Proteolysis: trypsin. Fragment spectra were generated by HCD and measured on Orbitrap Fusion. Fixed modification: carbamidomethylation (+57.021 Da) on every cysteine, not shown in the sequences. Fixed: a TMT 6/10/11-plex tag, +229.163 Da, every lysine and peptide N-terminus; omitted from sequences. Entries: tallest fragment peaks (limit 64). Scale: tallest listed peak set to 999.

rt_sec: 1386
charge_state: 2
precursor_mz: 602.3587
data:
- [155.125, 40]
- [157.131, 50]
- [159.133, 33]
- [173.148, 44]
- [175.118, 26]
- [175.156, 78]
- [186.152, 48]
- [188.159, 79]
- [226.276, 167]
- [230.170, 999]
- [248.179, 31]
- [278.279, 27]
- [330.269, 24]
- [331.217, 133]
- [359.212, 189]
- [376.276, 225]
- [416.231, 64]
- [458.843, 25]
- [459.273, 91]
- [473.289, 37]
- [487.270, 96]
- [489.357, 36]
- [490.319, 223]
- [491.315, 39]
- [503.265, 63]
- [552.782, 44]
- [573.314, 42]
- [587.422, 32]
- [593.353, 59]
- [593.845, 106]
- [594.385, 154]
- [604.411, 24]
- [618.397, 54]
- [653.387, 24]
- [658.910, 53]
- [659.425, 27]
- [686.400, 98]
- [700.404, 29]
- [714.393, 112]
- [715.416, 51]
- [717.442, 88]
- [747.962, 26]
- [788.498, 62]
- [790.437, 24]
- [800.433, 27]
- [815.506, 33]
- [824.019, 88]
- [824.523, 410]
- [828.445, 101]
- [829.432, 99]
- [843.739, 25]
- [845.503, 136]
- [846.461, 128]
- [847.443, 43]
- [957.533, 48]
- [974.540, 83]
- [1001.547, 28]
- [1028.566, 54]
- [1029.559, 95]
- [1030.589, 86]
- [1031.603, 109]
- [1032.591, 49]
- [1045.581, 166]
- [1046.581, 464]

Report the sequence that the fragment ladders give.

The 2+ precursor ion, m/z 602.3587, has neutral mass 1202.703 Da.

y series, reading in from the C-terminus, initial value water plus a proton (19.018):
y1 376.276: +357.258 = K(+229.16)
y2 490.319: +114.043 = N
y4 717.442: +227.123 = possibly A + R, or L/I + N, or Q + V (order not shown)
y(n) 845.503: +128.061 = possibly Q, or A + G (order not shown)
Subtracting the last y ion from MH+: 358.21 = E with the terminal +229.16

b ladder from the N-terminus, baseline proton = 1.007:
b1 359.212: +358.205 = E with the terminal +229.16
b2 416.231: +57.019 = G
b3 487.270: +71.039 = A
b5 714.393: +227.123 = possibly A + R, or L/I + N, or Q + V (order not shown)
b6 828.445: +114.052 = N
The last b ion falls 357.25 short of MH+ minus water, which corresponds to K(+229.16)

Together the steps give EGA[227.123 Da]NK, with each open stretch written as its mass.

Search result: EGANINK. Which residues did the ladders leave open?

227.123 Da is NI, whose residues add up to 227.127.
Peptide mass: 1202.702 Da (calculated).

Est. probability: 95%
Annotated peaks:
  376.276 y1+
  490.319 y2+
  717.442 y4+
  845.503 y6+
  359.212 b1+
  416.231 b2+
  487.270 b3+
  714.393 b5+
  828.445 b6+
  473.289 y2-NH3+
  331.217 a1+
  459.273 a3+
  686.400 a5+
  593.353 precursor-H2O++
  593.845 precursor-NH3++
  230.170 tag ion